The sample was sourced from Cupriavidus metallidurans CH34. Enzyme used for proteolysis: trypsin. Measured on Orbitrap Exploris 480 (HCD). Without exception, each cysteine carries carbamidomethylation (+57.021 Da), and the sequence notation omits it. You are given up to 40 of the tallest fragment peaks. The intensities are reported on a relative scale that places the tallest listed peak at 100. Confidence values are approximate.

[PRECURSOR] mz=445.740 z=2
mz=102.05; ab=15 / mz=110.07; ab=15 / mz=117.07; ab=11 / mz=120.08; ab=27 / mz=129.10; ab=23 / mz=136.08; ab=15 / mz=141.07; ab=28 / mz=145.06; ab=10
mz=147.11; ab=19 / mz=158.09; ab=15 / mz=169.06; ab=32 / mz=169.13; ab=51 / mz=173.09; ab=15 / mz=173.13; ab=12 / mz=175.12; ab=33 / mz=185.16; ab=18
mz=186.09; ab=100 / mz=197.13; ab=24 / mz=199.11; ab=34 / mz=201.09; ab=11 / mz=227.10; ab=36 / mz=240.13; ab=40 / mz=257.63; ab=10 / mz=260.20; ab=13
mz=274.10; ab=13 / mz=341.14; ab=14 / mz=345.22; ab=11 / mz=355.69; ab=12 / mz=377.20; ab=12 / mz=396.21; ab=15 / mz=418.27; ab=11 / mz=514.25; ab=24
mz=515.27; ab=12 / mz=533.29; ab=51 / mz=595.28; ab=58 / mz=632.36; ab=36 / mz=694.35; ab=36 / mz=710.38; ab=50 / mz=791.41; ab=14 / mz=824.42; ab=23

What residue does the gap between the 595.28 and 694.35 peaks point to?
The gap equals 99.07 and corresponds to valine (V), which has a residue mass of 99.07.

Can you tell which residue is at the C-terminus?
Arginine, symbol R.

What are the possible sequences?
VPVGEFSR
Conf.: 98%

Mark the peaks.
y1 175.12, y5 595.28, y6 694.35, y7 791.41, y7^2+ 396.21, b2 197.13, y1-NH3 158.09, a2 169.13, Imm-E 102.05, Imm-F 120.08

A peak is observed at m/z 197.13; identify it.
m/z 197.13 is assigned as b2, that is, the first 2 residues (VP), charge 1+.

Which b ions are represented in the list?
b2.

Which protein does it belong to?
Peptidase M16-like protein (Zn-dependent peptidase) (Rmet_0282, Q1LRQ8), residues 130 to 137.